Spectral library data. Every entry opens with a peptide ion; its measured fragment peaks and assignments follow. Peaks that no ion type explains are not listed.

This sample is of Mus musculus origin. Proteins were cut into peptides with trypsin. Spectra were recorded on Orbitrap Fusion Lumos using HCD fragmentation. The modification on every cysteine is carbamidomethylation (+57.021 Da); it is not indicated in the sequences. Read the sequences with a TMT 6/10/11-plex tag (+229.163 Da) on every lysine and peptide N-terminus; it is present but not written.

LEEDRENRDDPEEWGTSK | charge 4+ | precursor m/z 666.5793
159.091	10	imm W
227.102	3	PE internal
230.170	17	intact tag
343.254	3	b1
356.145	4	PEE internal
376.275	21	y1
436.737	3	b5++
462.899	13	b9+++
463.308	14	y2
472.297	8	b2
501.241	100	b10+++
564.355	11	y3
573.344	3	a3
576.606	4	b12+++
601.339	14	b3
619.620	4	b13+++
621.376	25	y4
649.984	3	y14+++
685.331	7	b9-NH3++
688.325	3	y15+++
693.845	3	b9++
716.366	11	b4
742.350	4	b10-H2O++
742.845	29	b10-NH3++
751.357	19	b10++
807.456	14	y5
855.892	8	b12-NH3++
920.413	6	b13-NH3++
928.924	4	b13++
936.498	6	y6
1144.583	3	y8-H2O
1162.593	47	y8
Est. probability: 0.99

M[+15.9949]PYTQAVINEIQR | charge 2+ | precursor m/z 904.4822
175.119	11	y1
230.170	44	intact tag
286.151	5	y2-NH3
303.177	3	y2
357.177	4	INE internal
377.206	12	b1
416.262	9	y3
490.230	3	PYTQ internal
561.267	6	PYTQA internal
573.324	6	b3-CH4SO
642.321	4	y5-NH3
659.348	5	y5
660.336	4	PYTQAV internal
674.371	5	b4-CH4SO
772.432	9	y6
802.430	8	b5-CH4SO
871.500	8	y7
872.483	100	parent-CH4SO++
873.467	18	b6-CH4SO
937.466	6	b6
942.537	14	y8
972.535	17	b7-CH4SO
1036.535	4	b7
1053.569	3	y9-NH3
1070.595	17	y9
1085.618	7	b8-CH4SO
1171.644	17	y10
1199.663	3	b9-CH4SO
1328.706	7	b10-CH4SO
1334.705	7	y11
1414.735	5	y12-NH3
1431.759	79	y12
Est. probability: 0.99

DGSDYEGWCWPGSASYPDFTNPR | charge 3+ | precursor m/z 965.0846
133.043	12	imm C(cam)
136.076	12	imm Y
155.081	9	PG internal
159.092	97	imm W
175.119	6	y1
213.087	7	PD internal
224.103	10	PGS-H2O internal
230.170	16	intact tag
242.114	13	PGS internal
255.145	13	y2-NH3
272.172	18	y2
345.198	11	b1
369.189	7	y3-NH3
386.215	7	y3
604.278	73	b4
634.331	65	y5
749.358	8	y6
767.341	30	b5
846.410	86	y7
868.388	16	a6
896.383	56	b6
953.405	100	b7
1009.473	23	y8
1096.505	36	y9
1111.489	39	a8
1139.484	33	b8
1167.542	17	y10
1254.575	9	y11
1271.521	20	a9
1299.514	39	b9
1311.596	21	y12
1390.639	7	y13-H2O
1391.634	8	y13-NH3
1408.648	75	y13
1409.651	79	y13 isotope
Est. probability: 0.99

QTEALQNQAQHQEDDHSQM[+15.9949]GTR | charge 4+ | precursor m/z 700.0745
175.119	8	y1
225.098	5	HS internal
230.170	5	intact tag
242.149	4	LQ internal
243.108	6	QN internal
266.124	5	QH internal
333.187	7	y3
358.228	8	b1
416.225	9	y4-CH4SO
459.275	7	b2
480.223	4	y4
544.285	10	y5-CH4SO
560.321	4	a3
588.319	45	b3
631.315	26	y6-CH4SO
631.360	8	a4
659.356	100	b4
695.314	12	y6
696.798	10	y12-CH4SO++
728.798	8	y12++
744.443	6	a5
768.374	16	y7-CH4SO
772.440	47	b5
784.318	6	y13-NH3++
792.821	4	y13++
796.345	7	y14-CH4SO++
828.342	5	y14++
832.374	8	y7
900.499	17	b6
949.390	4	y16++
974.947	5	b15-NH3++
983.456	5	b15++
1014.542	15	b7
1062.426	4	y9
1127.470	12	y10-CH4SO
1191.468	4	y10
1213.640	6	b9
1255.527	12	y11-CH4SO
1392.579	4	y12-CH4SO
Est. probability: 0.99

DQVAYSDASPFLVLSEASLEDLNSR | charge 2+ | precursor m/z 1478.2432
158.092	5	y1-NH3
175.119	9	y1
230.170	16	intact tag
245.127	8	y2-NH3
332.160	4	SPF internal
345.197	52	b1
358.212	10	PFL internal
359.167	8	y3-NH3
376.193	5	y3
445.192	3	SLED internal
445.261	20	a2
457.282	4	PFLV internal
472.251	11	y4-NH3
473.255	74	b2
489.278	61	y4
544.329	35	a3
572.324	65	b3
604.305	21	y5
615.365	8	a4
643.361	76	b4
733.347	9	y6
778.430	17	a5
806.423	43	b5
846.431	4	y7
893.456	15	b6
933.463	12	y8
990.468	4	b7-H2O
1004.500	25	y9
1008.483	100	b7
1051.528	5	a8
1079.520	35	b8
1133.544	7	y10
1138.557	15	a9
1148.541	15	b9-H2O
1166.552	48	b9
1220.575	29	y11
1315.647	4	y12-H2O
1316.633	3	y12-NH3
1333.660	34	y12
1382.672	4	a11
1410.674	15	b11
1432.728	21	y13
1469.235	6	parent-H2O++
1495.757	4	a12
1523.753	12	b12
1545.817	9	y14
1622.828	13	b13
1771.925	5	y16-H2O
1789.934	35	y16
1876.967	11	y17
1929.994	3	y18-H2O
1948.000	26	y18
Est. probability: 0.99